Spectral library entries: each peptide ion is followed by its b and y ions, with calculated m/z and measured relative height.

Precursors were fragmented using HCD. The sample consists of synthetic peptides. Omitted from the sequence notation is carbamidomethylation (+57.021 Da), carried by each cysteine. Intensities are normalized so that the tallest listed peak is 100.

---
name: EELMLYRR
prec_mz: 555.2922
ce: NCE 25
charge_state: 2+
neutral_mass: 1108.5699
x: [426.250, 490.771, 175.119, 935.466, 259.092, 372.177, 607.367, 494.283, 503.217, 738.408, 851.492]
intensity: [100, 51, 32, 28, 24, 13, 10, 7, 4, 4, 4]
ann: ["y6++", "y7++", "y1", "b7", "b2", "b3", "y4", "y3", "b4", "y5", "y6"]

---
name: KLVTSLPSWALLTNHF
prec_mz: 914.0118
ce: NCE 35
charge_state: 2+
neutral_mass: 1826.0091
x: [303.145, 1185.605, 642.419, 518.236, 341.255, 631.320, 417.188, 744.404, 242.186, 529.334, 815.441, 442.302, 1001.520, 1083.620, 1088.552, 1298.689, 166.086, 593.306, 1196.704, 1385.721, 826.503, 542.313, 1012.583, 1486.769, 1309.788]
intensity: [100, 97, 63, 61, 56, 54, 39, 36, 29, 24, 24, 19, 14, 13, 10, 9, 7, 7, 7, 7, 6, 4, 4, 4, 3]
ann: ["y2", "y10", "b6", "y4", "b3", "y5", "y3", "y6", "b2", "b5", "y7", "b4", "y8", "b10", "y9", "y11", "y1", "y10++", "b11", "y12", "b8", "b10++", "b9", "y13", "b12"]

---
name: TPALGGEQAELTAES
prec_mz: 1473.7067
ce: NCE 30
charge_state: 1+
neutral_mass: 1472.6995
x: [954.453, 825.410, 626.314, 1067.537, 754.373, 383.229, 270.145, 497.272, 1168.584, 440.250, 199.108]
intensity: [100, 76, 55, 52, 51, 24, 22, 22, 20, 16, 9]
ann: ["b10", "b9", "b7", "b11", "b8", "b4", "b3", "b6", "b12", "b5", "b2"]

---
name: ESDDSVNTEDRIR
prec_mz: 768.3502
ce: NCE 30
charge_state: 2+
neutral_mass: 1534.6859
x: [545.286, 602.799, 444.304, 703.829, 175.119, 660.313, 288.203, 559.331, 1092.396, 1361.582, 452.236, 501.770, 903.464, 1248.497, 534.168, 217.082, 447.136, 789.421]
intensity: [100, 62, 27, 27, 14, 7, 5, 5, 4, 4, 3, 3, 3, 3, 2, 1, 1, 1]
ann: ["y9++", "y10++", "y3", "y12++", "y1", "y11++", "y2", "y4", "b10", "b12", "y7++", "y8++", "y7", "b11", "b5", "b2", "b4", "y6"]

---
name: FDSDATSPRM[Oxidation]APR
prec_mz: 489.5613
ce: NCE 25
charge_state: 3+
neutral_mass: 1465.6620
x: [602.791, 660.304, 263.103, 501.761, 559.275, 466.243, 415.719, 350.135]
intensity: [100, 53, 21, 18, 13, 7, 3, 2]
ann: ["y11++", "y12++", "b2", "y9++", "y10++", "y8++", "y7++", "b3"]

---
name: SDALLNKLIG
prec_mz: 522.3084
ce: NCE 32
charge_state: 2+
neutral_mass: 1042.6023
x: [274.103, 855.493, 203.066, 657.429, 189.123, 387.187, 544.345, 500.271, 742.409, 614.314, 841.551, 430.302]
intensity: [100, 95, 73, 33, 27, 27, 25, 22, 21, 10, 9, 7]
ann: ["b3", "b8", "b2", "y6", "y2", "b4", "y5", "b5", "b7", "b6", "y8", "y4"]